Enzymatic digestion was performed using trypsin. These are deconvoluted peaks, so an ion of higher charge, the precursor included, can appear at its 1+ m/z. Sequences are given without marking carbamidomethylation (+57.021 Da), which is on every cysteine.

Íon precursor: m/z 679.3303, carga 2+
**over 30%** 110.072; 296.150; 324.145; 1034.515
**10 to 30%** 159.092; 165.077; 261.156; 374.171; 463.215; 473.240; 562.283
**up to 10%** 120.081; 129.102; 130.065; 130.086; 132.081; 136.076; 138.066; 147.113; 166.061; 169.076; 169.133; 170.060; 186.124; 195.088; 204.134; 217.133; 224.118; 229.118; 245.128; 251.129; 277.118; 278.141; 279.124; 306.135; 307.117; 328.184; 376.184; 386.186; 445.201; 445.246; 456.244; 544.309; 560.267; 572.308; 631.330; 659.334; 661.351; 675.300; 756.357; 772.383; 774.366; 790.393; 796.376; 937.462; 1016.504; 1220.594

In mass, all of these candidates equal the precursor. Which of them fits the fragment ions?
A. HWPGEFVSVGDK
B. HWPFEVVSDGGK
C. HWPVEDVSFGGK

B - HWPFEVVSDGGK. b and y ions that find a matching peak: 5 for A, 13 for B and 7 for C.

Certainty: 0.99
Identified fragments:
110.072 Imm-H
120.081 Imm-F
129.102 y1-H2O
130.086 y1-NH3
147.113 y1
159.092 Imm-W
186.124 y2-H2O
204.134 y2
217.133 int. PF-CO
229.118 int. EV
245.128 int. PF
261.156 y3
277.118 int. FE
296.150 a2
306.135 b2-H2O
324.145 b2
328.184 int. EVV
374.171 int. PFE
376.184 y4
445.201 y5-H2O
463.215 y5
473.240 int. PFEV
562.283 y6
572.308 int. PFEVV
661.351 y7
772.383 y8-H2O
790.393 y8
796.376 b6
937.462 y9
1016.504 y10-H2O
1034.515 y10
1220.594 y11